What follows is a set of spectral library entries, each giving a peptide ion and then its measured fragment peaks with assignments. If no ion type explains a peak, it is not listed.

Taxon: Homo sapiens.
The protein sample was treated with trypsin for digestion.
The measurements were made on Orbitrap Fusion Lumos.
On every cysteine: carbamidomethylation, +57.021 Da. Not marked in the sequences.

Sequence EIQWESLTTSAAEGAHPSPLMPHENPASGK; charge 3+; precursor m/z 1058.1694
159.091: 217 immonium W, 215.138: 496 a2, 225.124: 280 b2-H2O, 242.150: 161 internal IQ, 243.133: 145 b2, 287.151: 112 y6²⁺, 291.165: 124 y3, 298.118: 188 internal WE-H2O, 315.144: 135 internal QW, 316.130: 141 internal WE,
353.182: 530 b3-H2O, 371.193: 648 b3, 444.184: 107 internal QWE, 459.255: 558 y5, 539.261: 197 b4-H2O, 557.273: 164 b4, 573.298: 278 y6, 686.314: 121 b5, 702.341: 99 y7, 839.392: 110 y8,
863.923: 119 y17²⁺, 919.427: 118 y9-NH3, 936.449: 850 y9, 963.956: 137 y19²⁺, 999.479: 115 y20²⁺, 1042.995: 206 y21²⁺, 1067.482: 120 y10, 1093.515: 372 y22²⁺, 1144.036: 638 y23²⁺, 1200.580: 132 y24²⁺,
1201.082: 289 y24²⁺ isotope, 1244.093: 519 y25²⁺, 1277.634: 273 y12, 1300.123: 177 y26-NH3²⁺, 1300.589: 144 b24²⁺, 1308.620: 425 y26²⁺, 1364.657: 155 y13, 1401.660: 362 y27²⁺, 1457.158: 111 y28-NH3²⁺, 1461.713: 1000 y14
Confidence in the match: 0.99